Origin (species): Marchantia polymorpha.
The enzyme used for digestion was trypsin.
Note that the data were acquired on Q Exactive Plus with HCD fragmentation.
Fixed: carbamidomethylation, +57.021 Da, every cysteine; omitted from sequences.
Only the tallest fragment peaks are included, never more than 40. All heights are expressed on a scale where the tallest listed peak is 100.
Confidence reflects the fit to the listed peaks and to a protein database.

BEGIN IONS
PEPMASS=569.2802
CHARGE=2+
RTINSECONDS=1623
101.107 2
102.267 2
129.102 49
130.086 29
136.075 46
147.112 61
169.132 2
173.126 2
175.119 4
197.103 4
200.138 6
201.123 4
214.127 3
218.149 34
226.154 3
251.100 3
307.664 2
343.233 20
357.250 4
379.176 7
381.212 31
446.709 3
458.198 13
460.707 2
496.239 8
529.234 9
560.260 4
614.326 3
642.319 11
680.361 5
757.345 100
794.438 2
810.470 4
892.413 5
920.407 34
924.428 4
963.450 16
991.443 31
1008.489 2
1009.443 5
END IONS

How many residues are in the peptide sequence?
It contains 10 residues.

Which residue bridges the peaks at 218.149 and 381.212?
It works out to 163.063, which fits tyrosine (Y) (residue mass 163.063).

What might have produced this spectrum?
1. GREDAIDYAK (firm)

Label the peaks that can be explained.
147.112 y1, 218.149 y2, 381.212 y3, 496.239 y4, 680.361 y6, 924.428 y8, 214.127 b2, 458.198 b4, 529.234 b5, 642.319 b6, 757.345 b7, 379.176 b7++, 920.407 b8, 460.707 b8++, 991.443 b9, 129.102 y1-H2O, 130.086 y1-NH3, 200.138 y2-H2O, 201.123 y2-NH3, 197.103 b2-NH3, 614.326 a6, 892.413 a8, 963.450 a9, 101.107 immonium K, 136.075 immonium Y

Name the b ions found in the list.
b2, b4, b5, b6, b7, b8 and b9.

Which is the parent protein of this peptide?
argininosuccinate synthase (AXG93_2982s1080, A0A176VXQ1), residues 279 to 288; it is shared, with other genes numbering 1.

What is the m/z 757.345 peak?
The m/z 757.345 peak is b7, meaning the first 7 residues (GREDAID), charge 1+.

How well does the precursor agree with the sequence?
The expected m/z is 569.2804, making the error -0.3 ppm.